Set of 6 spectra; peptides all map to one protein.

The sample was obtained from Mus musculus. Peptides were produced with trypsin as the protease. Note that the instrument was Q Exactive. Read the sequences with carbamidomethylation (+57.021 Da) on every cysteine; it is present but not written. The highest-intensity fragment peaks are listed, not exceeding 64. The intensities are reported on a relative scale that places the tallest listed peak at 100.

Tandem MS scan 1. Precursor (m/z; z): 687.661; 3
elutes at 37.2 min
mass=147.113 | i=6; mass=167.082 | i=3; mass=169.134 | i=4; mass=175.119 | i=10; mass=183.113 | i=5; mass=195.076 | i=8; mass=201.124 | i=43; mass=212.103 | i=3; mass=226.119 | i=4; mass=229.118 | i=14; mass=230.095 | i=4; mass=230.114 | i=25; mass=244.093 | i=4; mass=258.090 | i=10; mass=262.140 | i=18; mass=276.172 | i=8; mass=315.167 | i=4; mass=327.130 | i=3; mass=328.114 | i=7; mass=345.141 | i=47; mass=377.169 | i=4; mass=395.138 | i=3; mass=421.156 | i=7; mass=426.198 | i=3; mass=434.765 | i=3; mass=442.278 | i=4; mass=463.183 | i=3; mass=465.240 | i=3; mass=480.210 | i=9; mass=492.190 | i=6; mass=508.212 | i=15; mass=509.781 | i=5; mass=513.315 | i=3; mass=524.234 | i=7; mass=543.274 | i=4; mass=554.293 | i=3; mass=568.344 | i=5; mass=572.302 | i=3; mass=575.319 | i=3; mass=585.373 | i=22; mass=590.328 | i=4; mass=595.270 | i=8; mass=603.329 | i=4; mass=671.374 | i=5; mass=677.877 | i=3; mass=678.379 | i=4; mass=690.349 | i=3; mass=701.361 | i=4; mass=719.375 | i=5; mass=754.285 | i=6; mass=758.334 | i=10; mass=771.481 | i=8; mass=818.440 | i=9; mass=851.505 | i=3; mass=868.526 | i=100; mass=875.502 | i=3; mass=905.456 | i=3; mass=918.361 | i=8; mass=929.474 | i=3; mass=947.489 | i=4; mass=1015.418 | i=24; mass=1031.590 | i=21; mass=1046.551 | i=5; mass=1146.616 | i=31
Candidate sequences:
#1 DIFKADKEVPCYAFDDK (prob. 0.99)
Peak annotations:
y1: 147.113
a2: 201.124
b2: 229.118
y2: 262.140
internal KAD: 315.167
y3: 377.169
internal CYA: 395.138
internal PCY: 421.156
b8-H2O(2+): 465.240
internal PCYA: 492.190
y8(2+): 508.212
y4: 524.234
b10(2+): 572.302
b5: 575.319
y5: 595.270
b6: 690.349
internal PCYAFD: 754.285
y6: 758.334
b7: 818.440
y7: 918.361
b8-H2O: 929.474
b8: 947.489
y8: 1015.418
b9: 1046.551

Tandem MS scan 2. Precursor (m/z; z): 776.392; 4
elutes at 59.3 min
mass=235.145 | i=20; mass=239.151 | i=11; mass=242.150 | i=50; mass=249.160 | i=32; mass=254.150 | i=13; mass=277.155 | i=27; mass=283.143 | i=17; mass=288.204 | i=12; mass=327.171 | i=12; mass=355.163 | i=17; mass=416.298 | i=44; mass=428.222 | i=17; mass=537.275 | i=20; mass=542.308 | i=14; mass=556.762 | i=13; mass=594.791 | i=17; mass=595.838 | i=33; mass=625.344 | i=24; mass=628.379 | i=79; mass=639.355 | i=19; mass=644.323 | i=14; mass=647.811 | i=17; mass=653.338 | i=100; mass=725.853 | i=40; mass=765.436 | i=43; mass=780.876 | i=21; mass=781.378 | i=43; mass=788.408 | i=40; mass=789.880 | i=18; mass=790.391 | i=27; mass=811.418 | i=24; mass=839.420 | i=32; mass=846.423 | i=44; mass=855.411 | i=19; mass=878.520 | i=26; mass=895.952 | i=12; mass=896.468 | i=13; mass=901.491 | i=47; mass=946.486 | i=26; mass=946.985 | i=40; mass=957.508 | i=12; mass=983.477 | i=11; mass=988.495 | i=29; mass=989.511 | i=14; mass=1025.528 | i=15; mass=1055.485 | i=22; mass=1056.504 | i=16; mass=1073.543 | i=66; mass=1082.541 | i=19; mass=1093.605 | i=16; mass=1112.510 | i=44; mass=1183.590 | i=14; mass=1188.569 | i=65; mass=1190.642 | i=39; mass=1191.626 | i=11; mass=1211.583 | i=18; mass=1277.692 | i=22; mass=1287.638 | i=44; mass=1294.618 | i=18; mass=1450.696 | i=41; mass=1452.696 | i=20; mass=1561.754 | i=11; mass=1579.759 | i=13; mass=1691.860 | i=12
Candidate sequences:
#1 VRDGPQWTDGVTVLQYVDGDLCPDKIR (prob. 0.99)
Peak annotations:
b2-NH3: 239.151
internal LQ: 242.150
internal GPQ: 283.143
y2: 288.204
b6(2+): 327.171
y3: 416.298
b4: 428.222
y9(2+): 537.275
b10(2+): 556.762
y10(2+): 594.791
a6: 625.344
y5: 628.379
y11(2+): 644.323
b12-H2O(2+): 647.811
b6: 653.338
y12(2+): 725.853
y13-H2O(2+): 780.876
y13-NH3(2+): 781.378
y6: 788.408
y13(2+): 789.880
a7: 811.418
b7: 839.420
y14(2+): 846.423
y15(2+): 895.952
y7: 901.491
y16(2+): 946.486
y16(2+)+i: 946.985
b9: 1055.485
y9-NH3: 1056.504
y9: 1073.543
b10: 1112.510
a11: 1183.590
y10: 1188.569
b11: 1211.583
y11: 1287.638
b12-H2O: 1294.618
y12: 1450.696
y13-NH3: 1561.754
y14: 1691.860

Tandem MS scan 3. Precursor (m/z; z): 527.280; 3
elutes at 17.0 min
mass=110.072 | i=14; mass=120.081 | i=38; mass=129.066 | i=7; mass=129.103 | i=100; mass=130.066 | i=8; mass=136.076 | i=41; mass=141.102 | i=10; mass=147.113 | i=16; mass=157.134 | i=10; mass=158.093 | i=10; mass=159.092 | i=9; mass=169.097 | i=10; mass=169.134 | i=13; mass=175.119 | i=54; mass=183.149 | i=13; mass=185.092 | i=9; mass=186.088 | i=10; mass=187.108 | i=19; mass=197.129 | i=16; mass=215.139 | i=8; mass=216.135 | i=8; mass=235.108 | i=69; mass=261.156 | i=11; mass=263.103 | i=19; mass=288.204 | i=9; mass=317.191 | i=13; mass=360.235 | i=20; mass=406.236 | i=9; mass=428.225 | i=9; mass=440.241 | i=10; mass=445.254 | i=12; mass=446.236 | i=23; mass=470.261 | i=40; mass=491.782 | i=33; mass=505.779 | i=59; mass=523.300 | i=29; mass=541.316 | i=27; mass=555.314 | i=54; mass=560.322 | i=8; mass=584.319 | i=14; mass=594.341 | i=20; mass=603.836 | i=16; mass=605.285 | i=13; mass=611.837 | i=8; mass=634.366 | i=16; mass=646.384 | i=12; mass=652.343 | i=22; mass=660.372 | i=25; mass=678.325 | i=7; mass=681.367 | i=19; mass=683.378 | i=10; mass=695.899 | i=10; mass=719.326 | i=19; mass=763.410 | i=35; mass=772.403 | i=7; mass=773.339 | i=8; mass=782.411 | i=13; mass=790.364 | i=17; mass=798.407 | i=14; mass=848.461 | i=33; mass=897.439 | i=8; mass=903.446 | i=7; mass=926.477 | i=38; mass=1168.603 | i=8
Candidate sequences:
#1 KPWTAVDTSAYGKR (prob. 0.99)
Peak annotations:
Imm-Y: 136.076
y1-NH3: 158.093
Imm-W: 159.092
y1: 175.119
y3: 360.235
y4: 523.300
b5: 584.319
y5: 594.341
y6: 681.367
b6: 683.378
y7: 782.411
b7: 798.407
y8: 897.439
y11: 1168.603

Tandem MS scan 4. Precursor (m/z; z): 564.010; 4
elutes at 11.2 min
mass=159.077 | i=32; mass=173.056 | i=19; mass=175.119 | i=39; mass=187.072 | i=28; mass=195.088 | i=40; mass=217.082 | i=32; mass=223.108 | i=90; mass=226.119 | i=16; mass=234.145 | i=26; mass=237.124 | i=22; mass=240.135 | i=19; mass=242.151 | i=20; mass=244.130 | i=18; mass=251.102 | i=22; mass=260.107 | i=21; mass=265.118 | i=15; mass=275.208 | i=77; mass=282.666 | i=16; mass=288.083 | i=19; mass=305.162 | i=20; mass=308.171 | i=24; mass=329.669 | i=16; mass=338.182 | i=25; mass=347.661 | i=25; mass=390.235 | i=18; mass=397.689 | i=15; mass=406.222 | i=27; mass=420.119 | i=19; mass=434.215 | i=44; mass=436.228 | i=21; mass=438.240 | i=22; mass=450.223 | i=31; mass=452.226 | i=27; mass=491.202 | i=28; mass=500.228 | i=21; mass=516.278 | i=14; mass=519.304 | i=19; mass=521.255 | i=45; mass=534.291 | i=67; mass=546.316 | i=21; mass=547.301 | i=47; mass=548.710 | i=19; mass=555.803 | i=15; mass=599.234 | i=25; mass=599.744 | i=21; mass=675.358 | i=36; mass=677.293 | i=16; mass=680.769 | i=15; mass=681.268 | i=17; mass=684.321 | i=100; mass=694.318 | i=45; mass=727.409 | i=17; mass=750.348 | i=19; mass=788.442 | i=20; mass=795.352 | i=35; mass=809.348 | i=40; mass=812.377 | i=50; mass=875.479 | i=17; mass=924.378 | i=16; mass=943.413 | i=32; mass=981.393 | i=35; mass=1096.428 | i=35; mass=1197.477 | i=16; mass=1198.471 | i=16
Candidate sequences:
#1 EKGHIQLSYTDGDDCGSDKK (prob. 0.99)
Peak annotations:
internal DG: 173.056
internal GH: 195.088
internal TD: 217.082
internal SY-CO: 223.108
internal YT-CO: 237.124
b2-H2O: 240.135
internal IQ: 242.151
internal DK: 244.130
internal SY: 251.102
internal YT: 265.118
y2: 275.208
internal DGD: 288.083
internal GHI: 308.171
b6-H2O(2+): 338.182
y6(2+): 347.661
y3: 390.235
internal DCGS: 420.119
b4-H2O: 434.215
internal GHIQ: 436.228
b8-H2O(2+): 438.240
b4: 452.226
y9(2+): 491.202
y5-H2O: 516.278
y5: 534.291
b5-H2O: 547.301
y10(2+): 548.710
y11(2+): 599.234
b6-H2O: 675.358
y6-NH3: 677.293
y12(2+): 680.769
y12(2+)+i: 681.268
y6: 694.318
b7-H2O: 788.442
y7: 809.348
b8-H2O: 875.479
y8: 924.378
y9: 981.393
y10: 1096.428
y11: 1197.477
y11+i: 1198.471

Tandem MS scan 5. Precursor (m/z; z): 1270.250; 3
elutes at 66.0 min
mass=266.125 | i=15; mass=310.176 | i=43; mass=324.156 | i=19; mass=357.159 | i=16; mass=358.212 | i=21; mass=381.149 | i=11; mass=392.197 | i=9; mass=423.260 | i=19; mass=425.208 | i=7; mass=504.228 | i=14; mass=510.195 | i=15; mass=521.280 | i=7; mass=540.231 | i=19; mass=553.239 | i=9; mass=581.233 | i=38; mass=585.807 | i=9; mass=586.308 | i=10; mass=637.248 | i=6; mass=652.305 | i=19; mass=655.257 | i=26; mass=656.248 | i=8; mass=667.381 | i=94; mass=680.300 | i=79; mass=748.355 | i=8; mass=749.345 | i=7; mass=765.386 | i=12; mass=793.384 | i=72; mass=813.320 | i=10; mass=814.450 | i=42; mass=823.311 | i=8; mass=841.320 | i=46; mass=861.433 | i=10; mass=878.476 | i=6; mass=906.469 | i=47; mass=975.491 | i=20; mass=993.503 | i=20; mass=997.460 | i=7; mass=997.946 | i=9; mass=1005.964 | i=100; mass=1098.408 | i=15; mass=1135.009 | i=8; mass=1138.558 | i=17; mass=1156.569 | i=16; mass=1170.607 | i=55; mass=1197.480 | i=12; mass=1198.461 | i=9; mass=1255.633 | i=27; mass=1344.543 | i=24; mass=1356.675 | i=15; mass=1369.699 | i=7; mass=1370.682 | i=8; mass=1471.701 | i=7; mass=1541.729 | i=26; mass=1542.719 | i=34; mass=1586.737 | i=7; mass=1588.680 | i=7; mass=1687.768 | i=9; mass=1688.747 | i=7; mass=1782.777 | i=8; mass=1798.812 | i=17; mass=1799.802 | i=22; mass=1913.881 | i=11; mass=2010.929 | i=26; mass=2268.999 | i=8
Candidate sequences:
#1 HQDEAVILSYVNGDPCPPETDDGEPCVFPFIYK (prob. 0.99)
Peak annotations:
b2: 266.125
y2: 310.176
internal PPE: 324.156
internal PCV: 357.159
internal PFI: 358.212
b3: 381.149
internal FPF: 392.197
y3: 423.260
internal PCVF: 504.228
b4: 510.195
internal PFIY: 521.280
internal PPETD: 540.231
a5: 553.239
b5: 581.233
y9(2+): 585.807
y9(2+)+i: 586.308
a6: 652.305
internal PPETDD: 655.257
y5: 667.381
b6: 680.300
internal PCVFPF: 748.355
a7: 765.386
b7: 793.384
y6: 814.450
a8: 878.476
b8: 906.469
b9-H2O: 975.491
b9: 993.503
y17-NH3(2+): 997.460
y17(2+): 1005.964
b10-H2O: 1138.558
b10: 1156.569
y9: 1170.607
b11: 1255.633
y11: 1356.675
y12: 1471.701
b14: 1541.729
b14+i: 1542.719
y13: 1586.737
y14: 1687.768
b16: 1798.812
y15-NH3: 1799.802
y16: 1913.881
y17: 2010.929

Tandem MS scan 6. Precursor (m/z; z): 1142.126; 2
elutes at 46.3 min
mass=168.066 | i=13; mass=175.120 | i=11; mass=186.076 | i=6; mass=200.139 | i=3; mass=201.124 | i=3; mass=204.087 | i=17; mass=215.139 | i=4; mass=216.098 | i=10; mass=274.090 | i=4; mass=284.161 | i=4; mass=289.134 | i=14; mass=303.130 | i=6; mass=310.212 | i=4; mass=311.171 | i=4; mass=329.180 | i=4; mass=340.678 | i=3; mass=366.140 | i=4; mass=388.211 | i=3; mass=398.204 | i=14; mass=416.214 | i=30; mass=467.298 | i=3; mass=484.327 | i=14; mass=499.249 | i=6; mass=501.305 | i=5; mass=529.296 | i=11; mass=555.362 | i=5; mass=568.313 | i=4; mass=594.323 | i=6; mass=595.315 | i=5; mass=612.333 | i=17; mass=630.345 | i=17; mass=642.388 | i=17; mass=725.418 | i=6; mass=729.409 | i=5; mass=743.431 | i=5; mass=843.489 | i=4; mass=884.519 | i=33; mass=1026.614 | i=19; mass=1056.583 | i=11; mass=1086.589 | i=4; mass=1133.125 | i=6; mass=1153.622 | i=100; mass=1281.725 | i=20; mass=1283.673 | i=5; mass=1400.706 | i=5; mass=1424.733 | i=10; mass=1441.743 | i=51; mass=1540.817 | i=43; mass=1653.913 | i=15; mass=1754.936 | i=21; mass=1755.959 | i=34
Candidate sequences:
#1 ISTNITLVCKPGDLESAPVLR (prob. 0.99)
Peak annotations:
y1: 175.120
b2: 201.124
internal IT: 215.139
internal TN: 216.098
b3-H2O: 284.161
internal CK: 289.134
internal STN: 303.130
internal PVL: 310.212
internal TNI-H2O: 311.171
internal TNI: 329.180
b4-H2O: 398.204
b4: 416.214
y4-NH3: 467.298
y4: 484.327
a5: 501.305
b5: 529.296
y5: 555.362
y11-H2O(2+): 568.313
b6-H2O: 612.333
b6: 630.345
y6: 642.388
b7-H2O: 725.418
b7: 743.431
y8: 884.519
y10: 1056.583
p-H2O(2+): 1133.125
y11: 1153.622
y12: 1281.725
y13-NH3: 1424.733
y13: 1441.743
y14: 1540.817
y15: 1653.913
y16: 1754.936

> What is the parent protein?
Cation-independent mannose-6-phosphate receptor (Igf2r, Q07113).